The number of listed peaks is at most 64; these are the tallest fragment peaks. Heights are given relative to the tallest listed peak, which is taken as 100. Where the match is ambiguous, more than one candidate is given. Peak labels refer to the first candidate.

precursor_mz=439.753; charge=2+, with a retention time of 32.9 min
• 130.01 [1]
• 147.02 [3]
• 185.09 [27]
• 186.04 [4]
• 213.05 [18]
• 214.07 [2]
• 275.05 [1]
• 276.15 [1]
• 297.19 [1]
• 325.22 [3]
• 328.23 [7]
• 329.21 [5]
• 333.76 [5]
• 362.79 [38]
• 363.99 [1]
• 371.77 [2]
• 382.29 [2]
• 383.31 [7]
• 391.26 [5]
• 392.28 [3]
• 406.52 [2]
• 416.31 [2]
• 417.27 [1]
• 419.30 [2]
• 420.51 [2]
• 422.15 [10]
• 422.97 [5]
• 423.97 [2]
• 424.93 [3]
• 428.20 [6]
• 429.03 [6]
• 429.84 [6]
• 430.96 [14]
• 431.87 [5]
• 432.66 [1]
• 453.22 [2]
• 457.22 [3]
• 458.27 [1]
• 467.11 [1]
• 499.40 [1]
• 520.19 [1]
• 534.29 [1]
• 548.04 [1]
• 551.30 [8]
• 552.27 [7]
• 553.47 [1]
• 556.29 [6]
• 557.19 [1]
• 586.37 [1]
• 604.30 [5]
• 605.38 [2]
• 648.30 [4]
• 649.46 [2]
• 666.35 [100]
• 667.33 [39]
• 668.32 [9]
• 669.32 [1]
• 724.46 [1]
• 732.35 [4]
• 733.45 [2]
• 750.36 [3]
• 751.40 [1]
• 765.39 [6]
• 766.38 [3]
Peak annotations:
147.02: y1
422.15: y3
551.30: y4
666.35: y5
333.76: y5^2
765.39: y6
383.31: y6^2
213.05: b2
328.23: b3
457.22: b4
604.30: b5
732.35: b6
648.30: y5-H2O
185.09: a2
430.96: parent-H2O^2
458.27: b4 iso1
605.38: b5 iso1
667.33: y5 iso1
733.45: b6 iso1
766.38: y6 iso1
Top hit: LVDEFKK (99%)
Modifications: none | Calculated monoisotopic mass: 877.4909 Da | Intensity explained: 63% | Measured neutral mass: 877.491 Da | Residues whose order the peaks leave open: none

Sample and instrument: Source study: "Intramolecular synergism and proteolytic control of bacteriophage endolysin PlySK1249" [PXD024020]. Organisms in this study: Streptococcus agalactiae FSL S3-026 and Streptococcus dysgalactiae subsp. equisimilis SK1249. Protease for the digest: trypsin. Fragment m/z values are accurate only to about 0.5.